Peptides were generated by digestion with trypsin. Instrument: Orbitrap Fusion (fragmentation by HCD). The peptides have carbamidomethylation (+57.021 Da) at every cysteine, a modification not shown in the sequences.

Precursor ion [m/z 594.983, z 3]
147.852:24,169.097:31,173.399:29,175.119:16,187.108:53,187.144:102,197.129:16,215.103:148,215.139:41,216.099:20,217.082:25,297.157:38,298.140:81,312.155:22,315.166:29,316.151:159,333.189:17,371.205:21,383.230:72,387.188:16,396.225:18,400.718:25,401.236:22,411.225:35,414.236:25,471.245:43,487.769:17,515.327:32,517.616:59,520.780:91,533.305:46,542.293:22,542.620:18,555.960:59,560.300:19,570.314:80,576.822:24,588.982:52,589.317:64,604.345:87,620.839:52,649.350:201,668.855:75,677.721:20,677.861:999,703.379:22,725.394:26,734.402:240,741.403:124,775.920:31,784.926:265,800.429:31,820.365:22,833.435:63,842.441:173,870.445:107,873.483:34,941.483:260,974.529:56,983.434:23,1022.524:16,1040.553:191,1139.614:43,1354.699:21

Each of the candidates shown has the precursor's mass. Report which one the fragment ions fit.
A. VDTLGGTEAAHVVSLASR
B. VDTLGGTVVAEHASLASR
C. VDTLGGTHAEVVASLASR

B; VDTLGGTVVAEHASLASR. For the b and y ions, the match counts are 14 for A, 21 for B and 15 for C.

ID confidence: high
Ions assigned: 175.119 is y1 +R; 333.189 is y3 +AS; 533.305 is y5 +SL; 604.345 is y6 +A; 741.403 is y7 +H; 371.205 is y7++; 870.445 is y8 +E; 941.483 is y9 +A; 471.245 is y9++; 1040.553 is y10 +V; 520.780 is y10++; 1139.614 is y11 +V; 570.314 is y11++; 620.839 is y12++ +T; 649.350 is y13++ +G; 677.861 is y14++ +G; 734.402 is y15++ +L; 784.926 is y16++ +T; 842.441 is y17++ +D; 215.103 is b2 +VD; 316.151 is b3 +T; 668.855 is y14-H2O++; 775.920 is y16-H2O++; 833.435 is y17-H2O++; 298.140 is b3-H2O; 411.225 is b4-H2O; 187.108 is a2; 588.982 is parent-H2O+++; 187.144 is TL-CO internal; 197.129 is TL-H2O internal; 215.139 is TL internal; 216.099 is GGT internal; 217.082 is DT internal; 315.166 is GGTV internal; 387.188 is DTLG internal; 589.317 is parent-H2O+++ isotope